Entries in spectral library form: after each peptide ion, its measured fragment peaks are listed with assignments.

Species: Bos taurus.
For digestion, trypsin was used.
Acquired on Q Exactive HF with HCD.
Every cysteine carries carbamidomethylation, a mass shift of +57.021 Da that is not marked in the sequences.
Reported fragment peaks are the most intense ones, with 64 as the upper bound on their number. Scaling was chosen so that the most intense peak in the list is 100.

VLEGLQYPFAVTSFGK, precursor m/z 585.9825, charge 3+
(141.102,15)
(141.382,16)
(141.786,15)
(143.117,17)
(147.112,17) <y1>
(159.091,96)
(170.060,26)
(173.127,21)
(175.119,21)
(178.569,20)
(185.165,93) <a2>
(204.135,22) <y2>
(211.144,22)
(213.159,27) <b2>
(217.134,68)
(221.130,15)
(233.164,17)
(258.161,34)
(261.226,17)
(267.412,17)
(272.174,34)
(288.017,19)
(290.114,34)
(299.171,37) <int GLQ>
(300.160,28)
(304.094,42)
(304.136,71)
(305.220,17)
(347.316,14)
(351.204,27) <y3>
(438.232,21) <y4>
(488.251,15)
(497.319,68)
(539.287,63) <y5>
(571.322,21)
(638.352,44) <y6>
(690.325,19)
(692.036,32)
(709.393,81) <y7>
(746.435,18)
(803.434,38) <b7>
(856.453,48) <y8>
(860.457,18)
(862.463,17)
(901.494,20)
(953.507,100) <y9>
(961.506,33)
(962.511,55)
(1061.564,24)
(1466.123,18)
Confidence: 99%

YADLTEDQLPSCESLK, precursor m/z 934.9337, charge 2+
(147.113,7) <y1>
(201.123,7) <int SL>
(207.113,12) <a2>
(229.118,4) <int DL>
(231.098,3) <int TE>
(235.108,15) <b2>
(237.122,2)
(260.197,2) <y2>
(300.157,3) <int ADL>
(304.102,5)
(304.144,3)
(312.155,4) <int DLT-H2O>
(330.166,4) <int DLT>
(346.135,5)
(347.229,8) <y3>
(350.134,62) <b3>
(357.173,2)
(383.196,3)
(401.210,2)
(406.160,2)
(418.196,2)
(433.168,4)
(435.224,11) <a4>
(441.200,2)
(451.180,4)
(459.209,3) <int DLTE>
(463.221,7) <b4>
(474.172,5)
(476.270,4) <y4>
(546.258,3) <b5-H2O>
(561.198,3) <int PSCES>
(562.214,4)
(564.266,6) <b5>
(574.251,2)
(587.268,3)
(636.300,3) <y5>
(647.289,2)
(656.268,3)
(675.294,5) <b6-H2O>
(693.308,3) <b6>
(723.330,6) <y6>
(773.333,2)
(797.381,2)
(802.365,4)
(808.340,3) <b7>
(815.380,3)
(820.386,100) <y7>
(820.567,3)
(918.382,4) <b8-H2O>
(1031.461,4) <b9-H2O>
(1044.514,6) <y9-NH3>
(1045.504,3)
(1049.476,5) <b9>
(1061.524,8) <y9>
(1176.550,17) <y10>
(1178.536,3)
(1305.601,17) <y11>
(1307.589,3)
(1389.619,2) <y12-NH3>
(1406.645,22) <y12>
(1408.630,7)
(1519.724,2) <y13>
(1634.745,3) <y14>
(1635.731,3)
Confidence: 99%

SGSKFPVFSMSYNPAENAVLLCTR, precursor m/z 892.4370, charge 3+
(141.102,11) <int PA-CO>
(143.117,9)
(147.113,9)
(159.092,10)
(169.097,27) <int PA>
(169.134,24) <int PV-CO>
(173.129,11)
(175.119,27) <y1>
(183.150,10)
(185.165,9)
(197.128,12) <int PV>
(201.123,9)
(223.108,13) <int SY-CO>
(226.119,11)
(246.156,36)
(251.103,14) <int SY>
(253.166,43)
(261.158,15)
(270.192,27)
(276.167,13) <y2>
(278.115,15) <int YN>
(298.141,15) <int PAE>
(304.095,16)
(304.137,26)
(360.189,18) <b4>
(365.145,12) <int SYN>
(412.183,23) <int NPAE>
(436.198,61) <y3>
(478.268,18)
(483.220,11) <int PAENA>
(489.244,13) <b5-H2O>
(507.257,29) <b5>
(549.282,61) <y4>
(582.291,10) <int PAENAV>
(622.322,17) <y11²⁺>
(662.368,93) <y5>
(691.479,11)
(703.386,33) <b7>
(758.419,35)
(761.435,72) <y6>
(832.466,33) <y7>
(850.447,20) <b8>
(914.422,9)
(919.459,11) <b9-H2O>
(926.414,11)
(937.476,23) <b9>
(946.518,57) <y8>
(1026.507,37)
(1068.529,18) <b10>
(1075.559,40) <y9>
(1137.543,10) <b11-H2O>
(1141.590,9)
(1146.582,20) <y10>
(1147.601,8)
(1149.577,9) <y20-H2O²⁺>
(1155.547,16) <b11>
(1243.644,100) <y11>
(1357.686,21) <y12>
(1411.674,10)
(1415.633,10) <b13-NH3>
(1432.654,19) <b13>
(1434.650,9)
(1514.723,22)
(1539.763,17)
Confidence: 99%

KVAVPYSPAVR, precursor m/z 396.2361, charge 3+
(141.102,6) <b3-H2O²⁺>
(143.081,6)
(143.118,6) <int VA-CO>
(147.113,8)
(155.082,3)
(157.097,4) <int SP-CO>
(158.092,5) <y1-NH3>
(159.113,3)
(169.097,12) <int PA>
(171.113,8) <int VA>
(175.119,32) <y1>
(181.133,11)
(183.149,11)
(185.091,3) <int SP>
(185.165,14)
(186.124,3)
(197.128,3) <int VP>
(199.180,17)
(200.139,3)
(204.134,4)
(217.861,11)
(221.642,17) <y4²⁺>
(227.175,4)
(233.127,10) <int PY-CO>
(233.166,3)
(244.165,7)
(256.128,4) <int SPA>
(257.161,5) <y2-NH3>
(261.124,13) <int PY>
(261.153,3)
(268.166,8) <int AVP>
(274.188,9) <y2>
(282.642,4)
(294.180,4)
(304.119,4)
(317.219,4)
(328.195,4) <y3-NH3>
(338.182,13)
(345.225,28) <y3>
(348.156,9) <int PYS>
(370.280,9) <a4>
(381.250,4) <b4-NH3>
(398.276,43) <b4>
(425.250,7) <y4-NH3>
(442.205,3)
(442.277,100) <y4>
(460.292,3)
(466.268,3)
(467.225,3)
(467.335,6) <a5>
(495.330,25) <b5>
(511.296,3) <y5-H2O>
(512.291,3)
(529.310,41) <y5>
(549.305,3)
(559.322,3)
(564.277,25)
(581.329,5)
(630.391,5)
(658.392,16) <b6>
(674.353,4)
(692.375,7) <y6>
(712.440,3)
(771.413,6) <y7-H2O>
Confidence: 99%